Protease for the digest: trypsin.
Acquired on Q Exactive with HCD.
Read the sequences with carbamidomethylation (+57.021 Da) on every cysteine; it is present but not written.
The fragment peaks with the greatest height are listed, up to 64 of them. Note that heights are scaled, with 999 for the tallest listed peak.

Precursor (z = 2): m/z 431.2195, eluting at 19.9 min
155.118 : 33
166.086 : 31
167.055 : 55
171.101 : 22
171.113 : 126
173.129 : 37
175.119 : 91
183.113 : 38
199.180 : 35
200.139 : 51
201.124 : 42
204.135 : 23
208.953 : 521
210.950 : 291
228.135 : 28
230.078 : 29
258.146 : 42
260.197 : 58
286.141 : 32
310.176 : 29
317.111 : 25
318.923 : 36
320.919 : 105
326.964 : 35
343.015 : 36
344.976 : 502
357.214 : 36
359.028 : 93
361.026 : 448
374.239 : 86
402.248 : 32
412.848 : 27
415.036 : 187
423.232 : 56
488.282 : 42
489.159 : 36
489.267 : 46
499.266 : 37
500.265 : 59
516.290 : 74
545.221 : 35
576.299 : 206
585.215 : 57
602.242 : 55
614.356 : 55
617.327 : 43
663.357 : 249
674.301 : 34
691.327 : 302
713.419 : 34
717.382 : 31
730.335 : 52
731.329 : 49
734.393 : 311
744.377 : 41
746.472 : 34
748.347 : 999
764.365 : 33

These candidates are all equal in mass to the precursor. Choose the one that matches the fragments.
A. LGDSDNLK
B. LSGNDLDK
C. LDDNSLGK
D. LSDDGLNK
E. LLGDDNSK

A: LGDSDNLK. Looking at matched b and y ions, we get 9 for A, 3 for B, 3 for C, 3 for D and 1 for E.

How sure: 0.99
Ion assignments:
y7	748.347
y6	691.327
y5	576.299
b2	171.113
y3	374.239
y2	260.197
b6-NH3	585.215
b6	602.242
y7-H2O	730.335
y4	489.267
a3	258.146
y3-NH3	357.214
y6-NH3	674.301
b3	286.141
int. SDN	317.111